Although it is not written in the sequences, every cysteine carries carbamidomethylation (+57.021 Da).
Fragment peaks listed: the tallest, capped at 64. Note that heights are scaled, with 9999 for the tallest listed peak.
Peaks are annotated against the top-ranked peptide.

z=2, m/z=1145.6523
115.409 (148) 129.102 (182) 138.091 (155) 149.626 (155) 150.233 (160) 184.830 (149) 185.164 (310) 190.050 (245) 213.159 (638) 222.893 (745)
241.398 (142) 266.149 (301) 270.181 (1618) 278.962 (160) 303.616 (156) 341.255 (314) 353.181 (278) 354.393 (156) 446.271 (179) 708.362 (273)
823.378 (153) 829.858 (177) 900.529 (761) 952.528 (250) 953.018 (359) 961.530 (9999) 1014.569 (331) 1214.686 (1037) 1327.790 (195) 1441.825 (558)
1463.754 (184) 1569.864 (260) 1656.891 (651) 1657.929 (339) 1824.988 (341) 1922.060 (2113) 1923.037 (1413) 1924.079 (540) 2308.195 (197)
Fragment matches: [(185.164, "a2"), (213.159, "b2"), (266.149, "int PPA"), (270.181, "b3"), (353.181, "int PPAS"), (446.271, "y4"), (900.529, "y8"), (952.528, "y18-18^2+"), (953.018, "y18-17^2+"), (961.530, "y18^2+"), (1014.569, "y9"), (1214.686, "y11"), (1327.790, "y12"), (1441.825, "y13"), (1569.864, "y14"), (1656.891, "y15"), (1824.988, "y17"), (1922.060, "y18")]
Sequences that fit: {"IVGVPPASQNLSINPMLLLTGR": "99%"}
Modifications: none
Molecular formula: C102H176N28O29S
Explained intensity: 77%
Backbone bonds with an ion: 12 of 21
Protein match: All-trans-retinol dehydrogenase [NAD(+)] ADH1B (ADH1B, P00325)
Protein's organism: Homo sapiens
Neutral mass: 2289.290 Da

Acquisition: Species sampled: Homo sapiens. The sample: material: liver tissue; method: LC-MS/MS, Q Exactive HF. Fragmentation = HCD.